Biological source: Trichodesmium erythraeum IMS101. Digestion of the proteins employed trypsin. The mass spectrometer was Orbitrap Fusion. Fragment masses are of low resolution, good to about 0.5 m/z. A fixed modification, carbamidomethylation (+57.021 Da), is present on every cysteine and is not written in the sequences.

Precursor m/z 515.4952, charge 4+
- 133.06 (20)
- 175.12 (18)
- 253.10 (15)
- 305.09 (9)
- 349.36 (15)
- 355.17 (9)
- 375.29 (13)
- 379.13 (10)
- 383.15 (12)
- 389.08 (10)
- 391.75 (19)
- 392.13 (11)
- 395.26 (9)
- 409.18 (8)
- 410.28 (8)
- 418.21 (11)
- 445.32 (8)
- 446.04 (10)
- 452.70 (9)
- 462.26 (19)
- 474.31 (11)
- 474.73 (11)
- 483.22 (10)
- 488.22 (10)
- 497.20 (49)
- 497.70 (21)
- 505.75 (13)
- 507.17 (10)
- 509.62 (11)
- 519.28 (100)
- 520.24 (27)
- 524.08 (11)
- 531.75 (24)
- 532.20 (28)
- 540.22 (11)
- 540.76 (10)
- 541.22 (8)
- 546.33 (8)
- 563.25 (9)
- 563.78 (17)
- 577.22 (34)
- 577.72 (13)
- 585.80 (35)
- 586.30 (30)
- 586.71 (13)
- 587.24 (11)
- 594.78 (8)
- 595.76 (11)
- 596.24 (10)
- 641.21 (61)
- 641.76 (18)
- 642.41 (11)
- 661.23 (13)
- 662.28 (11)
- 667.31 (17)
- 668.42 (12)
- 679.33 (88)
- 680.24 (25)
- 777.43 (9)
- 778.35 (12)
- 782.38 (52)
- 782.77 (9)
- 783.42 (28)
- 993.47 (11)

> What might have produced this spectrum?
  LRPYHDPNCQVCGSLSR - confident, 99%

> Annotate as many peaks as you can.
175.12 → y1
375.29 → y3
462.26 → y4
519.28 → y5
679.33 → y6
778.35 → y7
667.31 → b5
782.38 → b6
391.75 → b6++
993.47 → b8
497.20 → b8++
577.22 → b9++
641.21 → b10++
520.24 → y5 M+1
680.24 → y6 M+1

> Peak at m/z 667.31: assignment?
m/z 667.31 is assigned as b5, that is, the first 5 residues (LRPYH), charge 1+.